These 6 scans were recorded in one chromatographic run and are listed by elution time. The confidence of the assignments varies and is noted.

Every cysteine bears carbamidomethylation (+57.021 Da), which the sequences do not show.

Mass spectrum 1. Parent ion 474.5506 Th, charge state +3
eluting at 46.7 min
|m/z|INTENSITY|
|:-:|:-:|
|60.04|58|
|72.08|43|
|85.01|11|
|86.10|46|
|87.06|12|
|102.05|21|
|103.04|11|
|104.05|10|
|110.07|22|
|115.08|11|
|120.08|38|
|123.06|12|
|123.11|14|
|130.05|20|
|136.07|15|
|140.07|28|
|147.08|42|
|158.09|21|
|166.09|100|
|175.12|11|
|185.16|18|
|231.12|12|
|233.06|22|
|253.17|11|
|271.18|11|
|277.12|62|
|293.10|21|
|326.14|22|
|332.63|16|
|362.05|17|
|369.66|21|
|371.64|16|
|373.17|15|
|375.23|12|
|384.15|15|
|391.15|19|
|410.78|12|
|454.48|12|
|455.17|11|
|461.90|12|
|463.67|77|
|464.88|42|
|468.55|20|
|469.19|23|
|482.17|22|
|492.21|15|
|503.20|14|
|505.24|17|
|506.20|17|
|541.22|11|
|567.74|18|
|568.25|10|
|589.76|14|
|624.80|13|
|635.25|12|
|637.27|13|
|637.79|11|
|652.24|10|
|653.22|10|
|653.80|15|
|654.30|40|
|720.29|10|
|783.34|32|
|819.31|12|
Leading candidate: unassigned

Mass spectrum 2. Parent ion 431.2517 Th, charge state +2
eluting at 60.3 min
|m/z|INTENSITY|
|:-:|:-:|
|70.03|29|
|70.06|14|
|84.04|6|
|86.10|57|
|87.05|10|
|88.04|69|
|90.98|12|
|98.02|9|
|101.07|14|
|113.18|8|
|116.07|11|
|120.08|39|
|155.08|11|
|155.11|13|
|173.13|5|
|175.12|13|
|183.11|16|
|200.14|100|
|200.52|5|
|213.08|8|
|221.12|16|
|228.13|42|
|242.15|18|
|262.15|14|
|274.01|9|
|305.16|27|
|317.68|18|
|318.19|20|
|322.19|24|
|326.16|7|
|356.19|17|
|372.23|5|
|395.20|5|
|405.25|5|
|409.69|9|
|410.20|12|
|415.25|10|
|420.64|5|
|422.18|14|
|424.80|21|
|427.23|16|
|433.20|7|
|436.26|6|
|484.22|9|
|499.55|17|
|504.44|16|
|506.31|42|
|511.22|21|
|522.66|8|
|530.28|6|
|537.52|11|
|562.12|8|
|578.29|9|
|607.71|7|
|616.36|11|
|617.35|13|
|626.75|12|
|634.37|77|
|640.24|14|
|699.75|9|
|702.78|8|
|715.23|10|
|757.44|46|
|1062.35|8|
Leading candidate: NLQALFR
Reliability: fairly confident, 95%
What each peak is: 84.04 Imm-Q-17 | 86.10 Imm-L/I | 101.07 Imm-Q | 120.08 Imm-F | 175.12 y1 | 200.14 a2 | 228.13 b2 | 242.15 int(LQ) | 305.16 y2-17 | 317.68 y5(2+) | 322.19 y2 | 356.19 b3 | 410.20 b4-17 | 427.23 b4 | 506.31 y4 | 617.35 y5-17 | 634.37 y5

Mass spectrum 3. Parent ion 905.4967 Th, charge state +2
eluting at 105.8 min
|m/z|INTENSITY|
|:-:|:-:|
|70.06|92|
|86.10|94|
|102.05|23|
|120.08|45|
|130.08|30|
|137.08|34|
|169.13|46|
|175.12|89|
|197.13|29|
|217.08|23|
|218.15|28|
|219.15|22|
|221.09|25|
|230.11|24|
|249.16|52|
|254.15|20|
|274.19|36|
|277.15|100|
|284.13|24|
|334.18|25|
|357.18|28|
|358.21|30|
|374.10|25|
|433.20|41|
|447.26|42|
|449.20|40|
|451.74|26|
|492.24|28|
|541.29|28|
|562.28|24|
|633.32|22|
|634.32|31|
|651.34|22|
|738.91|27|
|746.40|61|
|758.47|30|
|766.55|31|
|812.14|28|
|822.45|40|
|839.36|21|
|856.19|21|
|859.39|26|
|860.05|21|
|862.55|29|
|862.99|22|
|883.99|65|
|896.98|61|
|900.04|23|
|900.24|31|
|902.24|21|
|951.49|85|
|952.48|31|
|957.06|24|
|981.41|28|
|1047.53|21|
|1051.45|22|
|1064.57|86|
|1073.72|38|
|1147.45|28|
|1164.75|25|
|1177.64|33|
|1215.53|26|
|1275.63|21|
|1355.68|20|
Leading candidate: IYGLDAIIEK[Carbamyl]TEFVR
Reliability: fairly confident, 90%
What each peak is: 86.10 Imm-L/I | 120.08 Imm-F | 175.12 y1 | 221.09 int(YG) | 249.16 a2 | 274.19 y2 | 277.15 b2 | 334.18 b3 | 357.18 int(GLDA) | 447.26 b4 | 449.20 int(YGLD) | 562.28 b5 | 633.32 b6 | 634.32 y5-17 | 651.34 y5 | 738.91 y12(2+) | 746.40 b7 | 822.45 y6 | 896.98 precursor-17(2+) | 951.49 y7 | 1047.53 y8-17 | 1064.57 y8 | 1177.64 y9

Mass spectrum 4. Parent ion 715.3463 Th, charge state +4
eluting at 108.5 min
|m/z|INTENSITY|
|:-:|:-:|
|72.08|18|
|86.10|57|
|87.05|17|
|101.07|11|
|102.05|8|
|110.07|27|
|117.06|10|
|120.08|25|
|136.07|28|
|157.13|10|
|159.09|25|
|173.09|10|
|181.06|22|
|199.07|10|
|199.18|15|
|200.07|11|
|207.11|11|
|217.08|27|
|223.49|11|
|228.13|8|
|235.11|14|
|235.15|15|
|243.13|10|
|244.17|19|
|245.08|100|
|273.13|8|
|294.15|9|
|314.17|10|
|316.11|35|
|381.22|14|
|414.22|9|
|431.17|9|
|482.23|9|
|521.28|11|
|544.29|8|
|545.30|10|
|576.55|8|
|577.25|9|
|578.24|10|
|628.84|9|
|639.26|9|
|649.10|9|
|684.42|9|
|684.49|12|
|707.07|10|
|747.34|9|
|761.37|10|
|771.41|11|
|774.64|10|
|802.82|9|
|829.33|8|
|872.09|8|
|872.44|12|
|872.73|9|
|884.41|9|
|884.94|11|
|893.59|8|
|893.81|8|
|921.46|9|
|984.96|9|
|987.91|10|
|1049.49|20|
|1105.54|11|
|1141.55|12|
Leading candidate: DEAYVALEEANWEDIGFINLYHPK + a sodium ion in place of a proton (+21.982 Da) (site open)
Reliability: tentative, 40%
Could also be: something unlisted, tentative, 60%
What each peak is: 72.08 Imm-V | 86.10 Imm-L/I | 87.05 Imm-N | 102.05 Imm-E | 110.07 Imm-H | 120.08 Imm-F | 136.07 Imm-Y | 159.09 Imm-W | 207.11 int(AY-28) | 217.08 a2 | 228.13 int(IN) | 235.11 int(AY) | 243.13 int(LE) | 244.17 y2 | 245.08 b2 | 314.17 int(ALE) | 316.11 b3 | 381.22 y3 | 544.29 y4 | 578.24 b5 | 771.41 y6 | 872.09 y22(3+) | 884.41 y14(2+) | 1105.54 y18(2+)

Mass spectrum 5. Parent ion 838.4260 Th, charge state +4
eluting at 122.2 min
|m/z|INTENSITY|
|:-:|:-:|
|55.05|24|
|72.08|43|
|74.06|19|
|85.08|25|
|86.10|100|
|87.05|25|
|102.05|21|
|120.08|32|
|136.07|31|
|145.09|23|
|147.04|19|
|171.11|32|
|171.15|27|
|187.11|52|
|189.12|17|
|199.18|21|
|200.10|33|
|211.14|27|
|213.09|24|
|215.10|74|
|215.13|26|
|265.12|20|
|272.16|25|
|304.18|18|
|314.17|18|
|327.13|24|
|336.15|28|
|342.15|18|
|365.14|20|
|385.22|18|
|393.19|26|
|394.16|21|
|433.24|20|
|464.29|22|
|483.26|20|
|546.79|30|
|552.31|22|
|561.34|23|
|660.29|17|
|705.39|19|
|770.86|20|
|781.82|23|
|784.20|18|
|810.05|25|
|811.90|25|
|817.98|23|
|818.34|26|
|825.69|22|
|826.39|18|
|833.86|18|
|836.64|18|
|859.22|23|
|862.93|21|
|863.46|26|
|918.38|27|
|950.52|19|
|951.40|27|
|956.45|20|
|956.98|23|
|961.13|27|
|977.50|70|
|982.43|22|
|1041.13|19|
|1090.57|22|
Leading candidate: DVVAYLVGVLDHPETAGETYEIGGPDVLTYR with an M+2 precursor
Reliability: tentative, 60%
Could also be: something unlisted, tentative, 40%
What each peak is: 72.08 Imm-V | 74.06 Imm-T | 86.10 Imm-L/I | 102.05 Imm-E | 136.07 Imm-Y | 187.11 a2 | 215.10 b2 | 314.17 b3 | 385.22 b4 | 394.16 int(ETY) | 552.31 y4 | 826.39 y15-18(2+) | 863.46 y7 | 977.50 y9 | 1090.57 y10

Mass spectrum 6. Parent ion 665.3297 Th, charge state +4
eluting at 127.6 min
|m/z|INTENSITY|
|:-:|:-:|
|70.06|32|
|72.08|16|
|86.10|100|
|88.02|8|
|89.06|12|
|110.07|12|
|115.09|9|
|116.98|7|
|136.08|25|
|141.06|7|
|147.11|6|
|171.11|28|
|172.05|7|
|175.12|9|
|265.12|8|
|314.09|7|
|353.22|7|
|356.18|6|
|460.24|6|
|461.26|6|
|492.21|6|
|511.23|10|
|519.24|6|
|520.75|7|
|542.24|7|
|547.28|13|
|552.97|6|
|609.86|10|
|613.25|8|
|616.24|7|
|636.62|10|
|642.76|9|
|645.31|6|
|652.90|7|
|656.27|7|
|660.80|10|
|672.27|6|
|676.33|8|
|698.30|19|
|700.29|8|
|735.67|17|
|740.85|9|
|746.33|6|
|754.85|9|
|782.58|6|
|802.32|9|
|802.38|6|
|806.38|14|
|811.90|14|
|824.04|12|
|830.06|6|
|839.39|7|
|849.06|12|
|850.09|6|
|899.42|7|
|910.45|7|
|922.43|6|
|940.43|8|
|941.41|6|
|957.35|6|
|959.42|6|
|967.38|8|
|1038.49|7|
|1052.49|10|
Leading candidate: LGANVTVVEMLDDILPTYESDVAR plus a calcium ion in place of two protons (+37.947 Da), site not determined
Reliability: tentative, 40%
Could also be: something unlisted, tentative, 60%
What each peak is: 70.06 Imm-P | 72.08 Imm-V | 86.10 Imm-L/I | 136.08 Imm-Y | 171.11 b2 | 175.12 y1 | 460.24 y4 | 519.24 y9(2+) | 547.28 y5 | 676.33 y6 | 839.39 y7 | 922.43 y8-18 | 940.43 y8

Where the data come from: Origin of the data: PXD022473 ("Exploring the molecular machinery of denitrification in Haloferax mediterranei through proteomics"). The material is from Haloferax mediterranei ATCC 33500. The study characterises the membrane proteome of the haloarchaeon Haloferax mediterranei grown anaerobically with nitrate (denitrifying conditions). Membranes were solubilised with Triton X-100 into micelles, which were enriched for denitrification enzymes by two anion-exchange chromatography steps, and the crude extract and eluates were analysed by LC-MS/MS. Sample conditions: strain: R-4 (ATCC 33500); material: membrane fraction (detergent micelles); genotype: wild type; treatment: anaerobic with 50 mM nitrate (denitrifying); time: 6 days anaerobic incubation; medium: 20% salt water with 0.5% yeast extract; extract: Triton X-100 solubilised membrane proteins; method: reversed-phase peptide LC, positive ESI QTOF, Auto MS/MS. Protease used: trypsin. Fragmentation used: CID.